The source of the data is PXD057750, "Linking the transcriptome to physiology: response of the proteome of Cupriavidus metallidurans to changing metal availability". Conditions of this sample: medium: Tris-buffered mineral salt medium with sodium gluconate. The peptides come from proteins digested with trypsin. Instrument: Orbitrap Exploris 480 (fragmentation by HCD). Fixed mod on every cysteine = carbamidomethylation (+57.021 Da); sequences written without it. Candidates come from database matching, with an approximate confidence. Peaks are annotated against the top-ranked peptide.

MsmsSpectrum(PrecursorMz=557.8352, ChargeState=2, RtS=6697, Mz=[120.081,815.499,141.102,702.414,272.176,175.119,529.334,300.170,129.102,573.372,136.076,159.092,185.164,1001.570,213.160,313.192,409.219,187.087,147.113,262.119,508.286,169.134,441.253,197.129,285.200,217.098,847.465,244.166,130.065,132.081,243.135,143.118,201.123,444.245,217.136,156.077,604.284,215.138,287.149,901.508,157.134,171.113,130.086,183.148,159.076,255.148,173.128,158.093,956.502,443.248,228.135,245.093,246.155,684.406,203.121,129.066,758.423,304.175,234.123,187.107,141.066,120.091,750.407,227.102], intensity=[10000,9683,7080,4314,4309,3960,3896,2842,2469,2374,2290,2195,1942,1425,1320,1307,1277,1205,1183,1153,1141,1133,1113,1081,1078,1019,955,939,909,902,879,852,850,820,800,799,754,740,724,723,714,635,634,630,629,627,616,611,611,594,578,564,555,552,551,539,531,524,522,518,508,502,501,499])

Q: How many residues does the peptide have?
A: Its length is 9 residues.

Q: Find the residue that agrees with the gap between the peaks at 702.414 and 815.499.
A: The difference is 113.085, which corresponds to leucine or isoleucine (L/I), residue mass 113.084.

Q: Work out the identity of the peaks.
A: y7 = 815.499 | y6 = 702.414 | a2 = 272.176 | y1 = 175.119 | b2 = 300.170 | y5 = 573.372 | Imm-W = 159.092 | y8 = 1001.570 | y1-NH3 = 158.093 | y6-H2O = 684.406

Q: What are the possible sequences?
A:
1. IWLESVIVR | secure

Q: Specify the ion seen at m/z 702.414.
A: The m/z 702.414 peak is y6, meaning the last 6 residues (ESVIVR), charge 1+.

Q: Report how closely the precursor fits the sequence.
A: theoretical_mz=557.8346; error=+1.1 ppm.